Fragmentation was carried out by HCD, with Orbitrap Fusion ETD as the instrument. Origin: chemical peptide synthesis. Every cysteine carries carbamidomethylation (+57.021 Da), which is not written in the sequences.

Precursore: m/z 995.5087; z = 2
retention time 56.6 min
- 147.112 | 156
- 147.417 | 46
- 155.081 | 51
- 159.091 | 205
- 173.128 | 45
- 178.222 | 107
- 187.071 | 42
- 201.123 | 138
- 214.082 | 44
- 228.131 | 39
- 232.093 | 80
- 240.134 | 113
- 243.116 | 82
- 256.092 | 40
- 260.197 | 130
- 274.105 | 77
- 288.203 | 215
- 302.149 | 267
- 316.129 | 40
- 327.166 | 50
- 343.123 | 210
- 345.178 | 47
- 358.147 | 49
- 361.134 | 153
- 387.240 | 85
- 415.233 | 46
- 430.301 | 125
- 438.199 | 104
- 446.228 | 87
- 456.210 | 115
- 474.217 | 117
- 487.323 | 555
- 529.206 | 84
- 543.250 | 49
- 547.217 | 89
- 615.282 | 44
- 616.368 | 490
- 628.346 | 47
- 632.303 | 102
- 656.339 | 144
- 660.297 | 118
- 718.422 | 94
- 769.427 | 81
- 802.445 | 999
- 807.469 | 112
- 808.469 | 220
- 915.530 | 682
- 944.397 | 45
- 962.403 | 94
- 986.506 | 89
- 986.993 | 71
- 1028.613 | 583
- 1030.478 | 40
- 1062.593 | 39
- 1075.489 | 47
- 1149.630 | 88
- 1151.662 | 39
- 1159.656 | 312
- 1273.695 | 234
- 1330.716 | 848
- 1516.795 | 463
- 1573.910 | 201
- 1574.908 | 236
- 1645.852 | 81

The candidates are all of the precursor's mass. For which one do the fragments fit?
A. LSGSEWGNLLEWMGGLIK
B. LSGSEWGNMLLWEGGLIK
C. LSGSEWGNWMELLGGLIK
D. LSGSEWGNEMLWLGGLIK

Selected: B, LSGSEWGNMLLWEGGLIK. A count of matched b and y ions gives 13 for A, 19 for B, 13 for C and 13 for D.

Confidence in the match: 99%
Ion assignments: 147.112 = y1 | 260.197 = y2 | 430.301 = y4 | 487.323 = y5 | 616.368 = y6 | 802.445 = y7 | 915.530 = y8 | 1028.613 = y9 | 1159.656 = y10 | 1273.695 = y11 | 1330.716 = y12 | 1516.795 = y13 | 1645.852 = y14 | 201.123 = b2 | 345.178 = b4 | 474.217 = b5 | 660.297 = b6 | 962.403 = b9 | 1075.489 = b10 | 628.346 = y11-H2O++ | 240.134 = b3-H2O | 327.166 = b4-H2O | 456.210 = b5-H2O | 944.397 = b9-H2O | 173.128 = a2 | 446.228 = a5 | 632.303 = a6 | 986.506 = p-H2O++ | 986.993 = p-NH3++ | 187.071 = int. EG | 214.082 = int. SGS-H2O | 228.131 = int. GGL | 232.093 = int. SGS | 256.092 = int. GSE-H2O | 274.105 = int. GSE | 316.129 = int. EW | 358.147 = int. WGN | 361.134 = int. SGSE | 159.091 = Imm-W